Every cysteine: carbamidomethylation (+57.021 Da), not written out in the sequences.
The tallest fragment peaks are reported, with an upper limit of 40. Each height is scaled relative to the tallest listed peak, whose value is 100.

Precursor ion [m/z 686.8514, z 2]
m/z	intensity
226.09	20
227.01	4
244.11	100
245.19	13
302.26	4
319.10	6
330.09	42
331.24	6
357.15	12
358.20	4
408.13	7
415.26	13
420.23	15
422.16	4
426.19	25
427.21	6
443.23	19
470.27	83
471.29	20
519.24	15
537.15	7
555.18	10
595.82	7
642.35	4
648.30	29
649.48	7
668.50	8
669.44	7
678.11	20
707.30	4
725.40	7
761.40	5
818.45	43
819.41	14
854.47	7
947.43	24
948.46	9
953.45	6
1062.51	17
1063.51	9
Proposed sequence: [-17.0265]-QAKDEGIEVTTAK
Posterior probability: 99%
Modifications: cyclisation to pyroglutamate on the N-terminus
Elemental formula: C58H97N15O23
Error: +0.1 ppm
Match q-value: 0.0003
Protein match: Dihydrolipoyl dehydrogenase (HNR31_000918, A0A7W0BXL3)
Position in protein: 367-379
Protein's organism: Thermaerobacillus caldiproteolyticus
Measured neutral mass: 1371.688 Da
Fragment annotation: 818.45 y8 | 648.30 y6 | 426.19 b4 | 947.43 y9 | 678.11 p-18(2+) | 1062.51 y10 | 519.24 y5 | 420.23 y4 | 819.41 y8+i | 555.18 b5 | 1063.51 y10+i | 948.46 y9+i | 408.13 b4-18 | 649.48 y6+i | 854.47 b8 | 725.40 b7 | 595.82 y11(2+) | 537.15 b5-18 | 427.21 b4+i | 319.10 y3 | 953.45 b9 | 761.40 y7 | 302.26 y3-17 | 707.30 b7-18

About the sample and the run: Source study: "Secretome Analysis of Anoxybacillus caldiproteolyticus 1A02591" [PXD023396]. Material from Thermaerobacillus caldiproteolyticus was analysed. Sample details: strain: 1A02591; material: culture supernatant (secretome); medium: casein medium (0.3% casein, 0.2% yeast extract, artificial seawater, pH 7.5); time: 12 h growth at 55°C; extract: TCA/acetone precipitated proteins, trypsin digest; genome: JAEILW000000000. Enzyme: trypsin. The measurements used LTQ Orbitrap Elite as the mass spectrometer and CID for fragmentation. Low-resolution MS/MS; allow 0.5 m/z on fragment masses.